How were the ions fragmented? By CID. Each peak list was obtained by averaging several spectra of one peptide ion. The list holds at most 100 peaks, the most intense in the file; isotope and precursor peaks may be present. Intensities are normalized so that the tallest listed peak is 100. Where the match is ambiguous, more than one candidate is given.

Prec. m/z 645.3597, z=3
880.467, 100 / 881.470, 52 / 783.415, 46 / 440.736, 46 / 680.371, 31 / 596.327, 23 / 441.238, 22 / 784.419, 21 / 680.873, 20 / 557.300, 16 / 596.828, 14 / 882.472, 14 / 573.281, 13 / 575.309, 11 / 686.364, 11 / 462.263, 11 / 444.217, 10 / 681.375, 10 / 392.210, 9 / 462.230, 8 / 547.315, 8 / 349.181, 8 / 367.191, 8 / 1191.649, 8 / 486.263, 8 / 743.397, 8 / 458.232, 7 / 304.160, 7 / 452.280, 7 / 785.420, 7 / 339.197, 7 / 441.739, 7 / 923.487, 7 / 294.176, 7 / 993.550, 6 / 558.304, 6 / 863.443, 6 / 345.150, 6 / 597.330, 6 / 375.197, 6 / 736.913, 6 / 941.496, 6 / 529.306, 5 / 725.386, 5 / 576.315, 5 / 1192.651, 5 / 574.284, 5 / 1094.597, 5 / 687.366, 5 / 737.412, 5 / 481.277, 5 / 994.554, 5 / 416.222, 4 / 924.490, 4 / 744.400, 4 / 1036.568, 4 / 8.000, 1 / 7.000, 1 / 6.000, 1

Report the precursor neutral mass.
The m/z less the proton mass (1.00728), all multiplied by 3, is 1933.057 Da.

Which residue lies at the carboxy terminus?
Arginine (R)

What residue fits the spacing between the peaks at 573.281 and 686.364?
The distance between the peaks is 113.083, which fits the residue mass of leucine or isoleucine (L/I), 113.084.

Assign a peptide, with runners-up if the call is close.
VGFASIPAPTLPPLGGHFR
How sure: 99%

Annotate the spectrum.
304.160 → b3+
367.191 → internal PAPT
375.197 → b4+
392.210 → y7++
440.736 → y8++
441.238 → y8++ M+1
441.739 → y8++ M+2
444.217 → b5-H2O+
462.230 → b5+
547.315 → a6+
557.300 → b6-H2O+
558.304 → b6-H2O+ M+1
573.281 → y5+
574.284 → y5+ M+1
575.309 → b6+
576.315 → b6+ M+1
596.327 → y11++
596.828 → y11++ M+1
597.330 → y11++ M+2
680.371 → y13++
680.873 → y13++ M+1
681.375 → y13++ M+2
686.364 → y6+
687.366 → y6+ M+1
725.386 → b8-H2O+
736.913 → y14++
737.412 → y14++ M+1
743.397 → b8+
744.400 → b8+ M+1
783.415 → y7+
784.419 → y7+ M+1
785.420 → y7+ M+2
863.443 → y8-NH3+
880.467 → y8+
881.470 → y8+ M+1
882.472 → y8+ M+2
923.487 → b10-H2O+
924.490 → b10-H2O+ M+1
941.496 → b10+
993.550 → y9+
994.554 → y9+ M+1
1036.568 → b11-H2O+
1094.597 → y10+
1191.649 → y11+
1192.651 → y11+ M+1

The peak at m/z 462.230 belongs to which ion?
m/z 462.230 is identified as b5+, representing the first 5 residues (VGFAS), charge 1+.